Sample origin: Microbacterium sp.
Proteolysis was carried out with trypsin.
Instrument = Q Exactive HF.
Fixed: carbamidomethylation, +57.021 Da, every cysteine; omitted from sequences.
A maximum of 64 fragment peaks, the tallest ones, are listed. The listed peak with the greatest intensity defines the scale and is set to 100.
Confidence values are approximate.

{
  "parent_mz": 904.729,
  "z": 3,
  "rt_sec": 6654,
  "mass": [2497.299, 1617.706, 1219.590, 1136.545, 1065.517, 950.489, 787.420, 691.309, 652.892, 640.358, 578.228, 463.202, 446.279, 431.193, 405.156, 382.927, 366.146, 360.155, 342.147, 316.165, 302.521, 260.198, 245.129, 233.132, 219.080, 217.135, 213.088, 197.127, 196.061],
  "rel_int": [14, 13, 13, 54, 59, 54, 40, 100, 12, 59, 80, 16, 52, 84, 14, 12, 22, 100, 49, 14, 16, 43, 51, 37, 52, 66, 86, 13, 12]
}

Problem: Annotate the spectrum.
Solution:
213.088  b2
217.135  int PF-CO
219.080  int AM(ox)
245.129  int PF
260.198  y2
316.165  int PFA
342.147  b3-H2O
360.155  b3
366.146  int FAM(ox)
431.193  b4
446.279  y3
463.202  int PFAM(ox)
578.228  b5
640.358  y5
691.309  b6
787.420  y6
950.489  y7
1065.517  y8
1136.545  y9
1219.590  y10-CH4SO
1617.706  y13

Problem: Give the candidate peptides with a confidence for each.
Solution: DPFAM(ox)LPFCGYNM(ox)ADYFGHWLK
Assignment confidence: high
Other candidates: none in contention

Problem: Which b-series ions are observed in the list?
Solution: b2, b3, b4, b5 and b6.